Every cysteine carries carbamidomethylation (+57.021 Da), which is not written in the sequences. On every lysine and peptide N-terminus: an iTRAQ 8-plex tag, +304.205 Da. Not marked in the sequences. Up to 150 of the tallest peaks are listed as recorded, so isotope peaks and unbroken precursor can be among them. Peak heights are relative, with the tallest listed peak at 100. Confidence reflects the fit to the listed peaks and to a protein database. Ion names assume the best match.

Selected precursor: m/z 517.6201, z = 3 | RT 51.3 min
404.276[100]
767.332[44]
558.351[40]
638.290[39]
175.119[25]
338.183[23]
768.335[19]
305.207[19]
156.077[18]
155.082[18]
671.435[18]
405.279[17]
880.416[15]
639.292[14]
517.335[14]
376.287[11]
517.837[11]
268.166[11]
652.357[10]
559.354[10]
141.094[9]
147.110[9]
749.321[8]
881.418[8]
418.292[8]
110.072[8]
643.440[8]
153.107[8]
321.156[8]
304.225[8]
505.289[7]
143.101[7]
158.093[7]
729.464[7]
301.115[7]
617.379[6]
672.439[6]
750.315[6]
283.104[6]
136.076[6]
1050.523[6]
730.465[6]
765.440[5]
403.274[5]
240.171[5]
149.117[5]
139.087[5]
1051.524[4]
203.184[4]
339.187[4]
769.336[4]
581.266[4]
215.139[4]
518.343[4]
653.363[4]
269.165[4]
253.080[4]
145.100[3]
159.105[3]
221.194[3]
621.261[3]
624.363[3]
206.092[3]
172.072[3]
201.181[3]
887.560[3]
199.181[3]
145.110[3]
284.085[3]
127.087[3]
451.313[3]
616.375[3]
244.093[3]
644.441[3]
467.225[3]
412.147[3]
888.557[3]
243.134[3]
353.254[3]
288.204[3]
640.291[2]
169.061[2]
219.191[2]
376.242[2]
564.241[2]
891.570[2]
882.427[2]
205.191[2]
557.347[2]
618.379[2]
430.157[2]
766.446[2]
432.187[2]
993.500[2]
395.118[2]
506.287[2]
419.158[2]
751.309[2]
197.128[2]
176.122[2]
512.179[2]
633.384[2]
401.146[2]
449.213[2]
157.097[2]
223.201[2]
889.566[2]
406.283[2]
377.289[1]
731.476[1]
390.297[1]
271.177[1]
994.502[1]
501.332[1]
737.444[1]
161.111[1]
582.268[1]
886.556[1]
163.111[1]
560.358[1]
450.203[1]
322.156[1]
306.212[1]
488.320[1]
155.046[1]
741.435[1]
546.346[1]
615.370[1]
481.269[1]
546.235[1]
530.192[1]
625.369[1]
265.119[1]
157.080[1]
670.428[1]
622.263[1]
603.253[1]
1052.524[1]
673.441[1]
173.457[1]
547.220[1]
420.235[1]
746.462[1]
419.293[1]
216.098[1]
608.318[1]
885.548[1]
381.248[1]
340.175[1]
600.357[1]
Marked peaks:
| m/z | ion |
|---|---|
| 175.119 | y_1 +R |
| 338.183 | y_2 +Y |
| 467.225 | y_3 +E |
| 581.266 | y_4 +N |
| 638.290 | y_5 +G |
| 767.332 | y_6 +E |
| 880.416 | y_7 +I |
| 993.500 | y_8 +L |
| 1050.523 | y_9 +G |
| 501.332 | b_2 +VP |
| 558.351 | b_3 +G |
| 671.435 | b_4 +L |
| 158.093 | y_1-NH3 |
| 321.156 | y_2-NH3 |
| 449.213 | y_3-H2O |
| 450.203 | y_3-NH3 |
| 564.241 | y_4-NH3 |
| 621.261 | y_5-NH3 |
| 749.321 | y_6-H2O |
| 376.287 | a_1 |
| 643.440 | a_4 |
| 127.087 | PG-CO internal |
| 155.082 | PG internal |
| 172.072 | GN internal |
| 215.139 | IE-CO internal |
| 216.098 | NE-CO internal |
| 243.134 | IE internal |
| 244.093 | NE internal |
| 268.166 | PGL internal |
| 283.104 | EGN-H2O internal |
| 301.115 | EGN internal |
| 381.248 | PGLI internal |
| 430.157 | EGNE internal |
| 136.076 | immonium Y |
| 176.122 | y_1 iso1 |
| 339.187 | y_2 iso1 |
| 377.289 | a_1 iso1 |
| 559.354 | b_3 iso1 |
| 560.358 | b_3 iso2 |
| 582.268 | y_4 iso1 |
| 622.263 | y_5-NH3 iso1 |
| 639.292 | y_5 iso1 |
| 640.291 | y_5 iso2 |
| 644.441 | a_4 iso1 |
| 672.439 | b_4 iso1 |
| 673.441 | b_4 iso2 |
| 768.335 | y_6 iso1 |
| 769.336 | y_6 iso2 |
| 881.418 | y_7 iso1 |
| 882.427 | y_7 iso2 |
| 994.502 | y_8 iso1 |
| 1051.524 | y_9 iso1 |
| 1052.524 | y_9 iso2 |
Likeliest peptide: VPGLIEGNEYR, 0.99
Elemental formula: C62[13C]7H111N18[15N]O21
Calculated mass: 1549.8407 Da
Precursor error: -1.4 ppm
Backbone bonds with an ion: 9 of 10
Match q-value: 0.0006
Observed mass: 1549.838 Da

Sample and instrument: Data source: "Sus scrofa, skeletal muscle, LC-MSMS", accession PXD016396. The biological source of the sample is Sus scrofa domesticus. Proteins were digested with trypsin. Tandem mass spectra were obtained on Orbitrap Fusion by means of HCD fragmentation.